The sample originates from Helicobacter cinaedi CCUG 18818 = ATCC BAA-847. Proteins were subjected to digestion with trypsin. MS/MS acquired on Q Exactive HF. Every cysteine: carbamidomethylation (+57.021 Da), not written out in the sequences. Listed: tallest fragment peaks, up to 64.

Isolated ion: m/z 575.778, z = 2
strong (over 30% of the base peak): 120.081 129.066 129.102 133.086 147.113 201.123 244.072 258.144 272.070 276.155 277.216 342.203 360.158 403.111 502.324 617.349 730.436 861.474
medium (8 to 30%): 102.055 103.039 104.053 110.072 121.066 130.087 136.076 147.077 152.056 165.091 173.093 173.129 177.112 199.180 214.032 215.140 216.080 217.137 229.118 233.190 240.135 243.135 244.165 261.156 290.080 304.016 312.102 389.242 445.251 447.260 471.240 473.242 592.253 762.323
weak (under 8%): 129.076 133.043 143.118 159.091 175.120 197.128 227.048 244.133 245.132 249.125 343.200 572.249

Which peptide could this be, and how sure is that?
{"ECMLDLLEK": 0.99}

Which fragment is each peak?
147.113	y1+
276.155	y2+
389.242	y3+
502.324	y4+
617.349	y5+
730.436	y6+
861.474	y7+
290.080	b2+
129.102	y1-H2O+
130.087	y1-NH3+
258.144	y2-H2O+
272.070	b2-H2O+
403.111	b3-H2O+
102.055	a1+
201.123	internal LD-CO
215.140	internal LE-CO
217.137	internal ML-CO
229.118	internal LD
243.135	internal LE
245.132	internal ML
342.203	internal LDL
360.158	internal MLD
473.242	internal MLDL
104.053	imm M
133.043	imm C(cam)

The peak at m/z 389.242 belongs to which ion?
m/z 389.242 is labelled y3+, which refers to the last 3 residues (LEK), charge 1+.

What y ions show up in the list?
y1, y2, y3, y4, y5, y6 and y7.

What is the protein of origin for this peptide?
PhoU family protein (phoU, A0AAI8ML53), residues 107 to 115.